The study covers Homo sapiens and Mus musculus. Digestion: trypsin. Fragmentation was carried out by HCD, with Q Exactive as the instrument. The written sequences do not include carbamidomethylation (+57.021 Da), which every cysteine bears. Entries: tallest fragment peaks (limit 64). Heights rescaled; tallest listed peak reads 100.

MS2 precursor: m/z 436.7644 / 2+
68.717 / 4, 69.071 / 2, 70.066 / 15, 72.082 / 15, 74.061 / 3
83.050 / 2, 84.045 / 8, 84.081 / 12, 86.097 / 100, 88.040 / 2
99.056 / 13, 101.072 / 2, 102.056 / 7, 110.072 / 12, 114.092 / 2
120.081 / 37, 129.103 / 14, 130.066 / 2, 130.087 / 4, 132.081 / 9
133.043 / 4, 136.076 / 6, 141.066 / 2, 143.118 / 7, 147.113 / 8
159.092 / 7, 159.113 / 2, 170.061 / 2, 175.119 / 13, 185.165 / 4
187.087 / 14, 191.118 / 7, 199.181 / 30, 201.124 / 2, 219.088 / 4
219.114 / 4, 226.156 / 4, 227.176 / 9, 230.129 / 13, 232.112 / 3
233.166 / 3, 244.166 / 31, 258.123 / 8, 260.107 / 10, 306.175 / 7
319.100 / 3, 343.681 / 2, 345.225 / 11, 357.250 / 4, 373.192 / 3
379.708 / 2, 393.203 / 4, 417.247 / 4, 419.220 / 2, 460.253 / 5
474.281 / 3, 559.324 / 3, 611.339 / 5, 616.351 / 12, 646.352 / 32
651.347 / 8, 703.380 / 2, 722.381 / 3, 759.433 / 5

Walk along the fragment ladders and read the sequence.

The 2+ precursor ion, m/z 436.7644, has neutral mass 871.514 Da.

Start at 19.018 (water plus a proton) and follow the y series from the C-terminus:
y1 175.119: +156.101 = R
y3 345.225: +170.106 = tentatively A + V, or G + L/I, order unknown
y4 460.253: +115.028 = D
y5 559.324: +99.071 = V
y6 646.352: +87.028 = S
y7 759.433: +113.081 = L/I
Mass difference, last y ion to MH+: 113.09 = L/I

What the steps support is LLSVD[170.106 Da]R; they leave the rest open. Leu and Ile weigh the same, so both are written L.

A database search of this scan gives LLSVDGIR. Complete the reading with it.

GI weighs 170.106, for the gap of 170.106.
Whole peptide: calculated 871.513 Da, measured 871.514.

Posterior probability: 99%
Peak assignments: 175.119 (y1), 345.225 (y3), 460.253 (y4), 559.324 (y5), 646.352 (y6), 759.433 (y7), 227.176 (b2), 199.181 (a2), 72.082 (imm. V), 86.097 (imm. L/I), 88.040 (imm. D)